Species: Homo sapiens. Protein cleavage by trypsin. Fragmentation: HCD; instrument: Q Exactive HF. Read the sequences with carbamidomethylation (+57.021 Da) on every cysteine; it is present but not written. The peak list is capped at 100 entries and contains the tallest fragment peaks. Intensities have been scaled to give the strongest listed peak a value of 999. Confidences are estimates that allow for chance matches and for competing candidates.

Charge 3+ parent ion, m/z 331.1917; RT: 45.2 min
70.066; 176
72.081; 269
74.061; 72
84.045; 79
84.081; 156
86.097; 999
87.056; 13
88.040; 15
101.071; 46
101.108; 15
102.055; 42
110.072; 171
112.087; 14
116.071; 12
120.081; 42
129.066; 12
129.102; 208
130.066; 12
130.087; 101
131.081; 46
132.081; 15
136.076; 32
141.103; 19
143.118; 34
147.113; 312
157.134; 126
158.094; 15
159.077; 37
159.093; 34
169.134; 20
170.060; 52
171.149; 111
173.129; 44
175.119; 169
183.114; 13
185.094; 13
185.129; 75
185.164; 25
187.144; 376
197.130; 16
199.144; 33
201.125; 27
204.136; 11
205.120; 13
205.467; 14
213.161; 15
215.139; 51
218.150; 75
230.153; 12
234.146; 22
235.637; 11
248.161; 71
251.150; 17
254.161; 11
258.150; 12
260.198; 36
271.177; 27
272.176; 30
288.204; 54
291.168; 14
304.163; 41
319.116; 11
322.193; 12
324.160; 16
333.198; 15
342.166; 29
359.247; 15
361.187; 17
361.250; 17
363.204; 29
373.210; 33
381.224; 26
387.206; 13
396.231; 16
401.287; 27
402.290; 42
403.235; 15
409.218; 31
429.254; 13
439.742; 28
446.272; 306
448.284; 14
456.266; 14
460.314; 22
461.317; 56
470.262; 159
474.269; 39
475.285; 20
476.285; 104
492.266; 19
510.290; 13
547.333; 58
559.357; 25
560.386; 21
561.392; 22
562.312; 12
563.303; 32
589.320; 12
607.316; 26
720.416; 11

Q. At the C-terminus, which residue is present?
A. K, that is, lysine.

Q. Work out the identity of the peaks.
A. imm. L/I at 86.10, y1 at 147.11, y1-H2O at 129.10, imm. P at 70.07, imm. H at 110.07, y4 at 470.26, imm. K-NH3 at 84.08, y1-NH3 at 130.09, imm. E-H2O at 84.05, y1^2 at 74.06, a2 at 173.13, imm. E at 102.06, y5^2 at 304.16, y3 at 373.21, y8^2 at 439.74, b2 at 201.13, y5 at 607.32, int PPE at 324.16, y7^2 at 396.23, imm. K at 101.11, b2-H2O at 183.11, y2-NH3^2 at 130.07, y2-H2O at 258.15, y5-H2O at 589.32, y6 at 720.42, y4^2 at 235.64

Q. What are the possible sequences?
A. {"LSALHPPEK": 0.99}

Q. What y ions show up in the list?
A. y1, y3, y4, y5, y6, y7 and y8.